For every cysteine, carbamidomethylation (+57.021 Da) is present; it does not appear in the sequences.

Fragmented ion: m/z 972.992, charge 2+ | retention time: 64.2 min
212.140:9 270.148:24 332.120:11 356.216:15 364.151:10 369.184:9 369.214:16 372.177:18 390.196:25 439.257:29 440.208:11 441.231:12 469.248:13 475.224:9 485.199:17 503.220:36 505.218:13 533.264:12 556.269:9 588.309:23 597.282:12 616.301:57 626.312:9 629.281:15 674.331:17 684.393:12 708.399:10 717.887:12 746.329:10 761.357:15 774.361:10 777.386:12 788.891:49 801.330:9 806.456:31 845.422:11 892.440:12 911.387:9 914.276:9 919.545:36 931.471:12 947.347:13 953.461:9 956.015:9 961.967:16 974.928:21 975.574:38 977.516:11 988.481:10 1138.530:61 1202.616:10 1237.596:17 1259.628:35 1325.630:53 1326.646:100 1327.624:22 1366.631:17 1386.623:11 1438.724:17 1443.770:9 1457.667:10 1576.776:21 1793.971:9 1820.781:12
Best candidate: [Acetyl]-LNVPLEVPTSDEVEAYK
Posterior probability: 0.35
Other possibilities: something else (confidence 0.65)
Explained peaks: 1138.530 = y10, 1237.596 = y11 +V, 1366.631 = y12 +E, 1576.776 = y14 +PL, 788.891 = y14 2+, 270.148 = b2 +[Acetyl]-LN, 369.214 = b3 +V, 708.399 = b6 +PLE

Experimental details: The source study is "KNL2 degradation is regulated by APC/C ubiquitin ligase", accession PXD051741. The sample was sourced from Arabidopsis thaliana. The peptides come from proteins digested with trypsin. Spectra from maXis.